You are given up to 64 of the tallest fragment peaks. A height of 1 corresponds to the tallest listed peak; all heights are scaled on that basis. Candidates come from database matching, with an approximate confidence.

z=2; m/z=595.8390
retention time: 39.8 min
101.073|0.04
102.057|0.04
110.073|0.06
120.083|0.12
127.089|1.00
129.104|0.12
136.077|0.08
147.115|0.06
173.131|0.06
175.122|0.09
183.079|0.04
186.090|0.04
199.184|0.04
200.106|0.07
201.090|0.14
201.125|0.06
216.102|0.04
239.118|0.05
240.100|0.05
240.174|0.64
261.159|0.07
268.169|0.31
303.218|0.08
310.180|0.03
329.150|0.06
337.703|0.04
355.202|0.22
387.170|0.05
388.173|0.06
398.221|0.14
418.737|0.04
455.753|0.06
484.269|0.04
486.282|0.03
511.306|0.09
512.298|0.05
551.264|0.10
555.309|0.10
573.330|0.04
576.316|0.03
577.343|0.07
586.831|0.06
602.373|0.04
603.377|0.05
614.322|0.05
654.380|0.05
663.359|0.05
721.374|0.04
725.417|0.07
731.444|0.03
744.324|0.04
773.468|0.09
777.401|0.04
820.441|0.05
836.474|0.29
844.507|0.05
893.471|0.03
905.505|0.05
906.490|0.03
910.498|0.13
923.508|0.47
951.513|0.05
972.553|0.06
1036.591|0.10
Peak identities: 147.115 y1, 261.159 y2, 398.221 y3, 511.306 y4, 836.474 y7, 418.737 y7^2+, 923.508 y8, 1036.591 y9, 268.169 b2, 355.202 b3, 129.104 y1-H2O, 127.089 a1, 240.174 a2, 586.831 p-H2O^2+, 173.131 int(LS-CO), 201.125 int(LS), 110.073 imm(H)
Call: [+57.0215]-PLSPLDIHNK
Est. probability: 0.85
Bonds covered: 7 of 9 | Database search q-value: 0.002 | Measured neutral mass: 1189.663 Da

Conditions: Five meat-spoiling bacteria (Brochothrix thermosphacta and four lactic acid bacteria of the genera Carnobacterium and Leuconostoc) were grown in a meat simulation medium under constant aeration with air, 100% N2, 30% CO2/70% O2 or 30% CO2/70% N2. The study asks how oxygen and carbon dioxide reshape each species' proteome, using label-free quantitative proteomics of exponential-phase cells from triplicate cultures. The peptides come from proteins digested with trypsin. Fragmentation by HCD; spectra measured on Q Exactive HF-X.